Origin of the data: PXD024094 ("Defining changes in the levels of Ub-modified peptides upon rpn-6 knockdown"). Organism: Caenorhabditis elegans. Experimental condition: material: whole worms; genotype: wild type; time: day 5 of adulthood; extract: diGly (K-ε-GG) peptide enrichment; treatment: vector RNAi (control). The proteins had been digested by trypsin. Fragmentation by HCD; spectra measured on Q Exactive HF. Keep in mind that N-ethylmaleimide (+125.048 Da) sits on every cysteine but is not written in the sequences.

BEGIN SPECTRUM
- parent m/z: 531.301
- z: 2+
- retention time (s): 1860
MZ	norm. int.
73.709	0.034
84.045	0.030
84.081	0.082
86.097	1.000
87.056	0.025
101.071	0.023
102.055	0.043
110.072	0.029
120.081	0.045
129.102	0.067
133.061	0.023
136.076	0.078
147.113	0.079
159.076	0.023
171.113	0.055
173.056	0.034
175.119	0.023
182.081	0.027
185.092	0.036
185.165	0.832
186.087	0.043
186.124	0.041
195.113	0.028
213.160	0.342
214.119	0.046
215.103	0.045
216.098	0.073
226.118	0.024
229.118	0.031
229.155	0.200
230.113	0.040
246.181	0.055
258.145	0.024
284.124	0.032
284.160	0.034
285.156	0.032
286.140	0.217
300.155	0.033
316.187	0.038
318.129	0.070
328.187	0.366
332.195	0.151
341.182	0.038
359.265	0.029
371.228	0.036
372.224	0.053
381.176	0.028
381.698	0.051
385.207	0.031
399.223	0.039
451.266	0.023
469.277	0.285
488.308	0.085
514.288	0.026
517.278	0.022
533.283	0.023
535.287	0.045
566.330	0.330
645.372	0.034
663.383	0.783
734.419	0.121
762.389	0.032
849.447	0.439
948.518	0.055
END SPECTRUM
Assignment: IVDAPPPPQK - highly likely
Molecular formula: C49H80N12O14
Share of listed intensity explained: 78%
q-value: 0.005
Protein: Eukaryotic translation initiation factor 3 30 kDa subunit (eif-3.j, Q9XWP7)
Taxon: Caenorhabditis elegans
Residues whose order the peaks leave open: P8-Q9
Assignments: 84.045: immonium Q-17 | 84.081: immonium K-17 | 86.097: immonium L/I | 101.071: immonium Q | 129.102: y1-18 | 147.113: y1 | 185.165: a2 | 195.113: int PP | 213.160: b2 | 215.103: int VD | 226.118: int PQ | 258.145: y2-17 | 284.124: int DAP | 286.140: int VDA | 328.187: b3 | 332.195: y6^2 | 371.228: a4 | 372.224: y3 | 381.176: int DAPP | 399.223: b4 | 451.266: y4-18 | 469.277: y4 | 517.278: int PPPPQ | 566.330: y5 | 663.383: y6 | 734.419: y7 | 849.447: y8 | 948.518: y9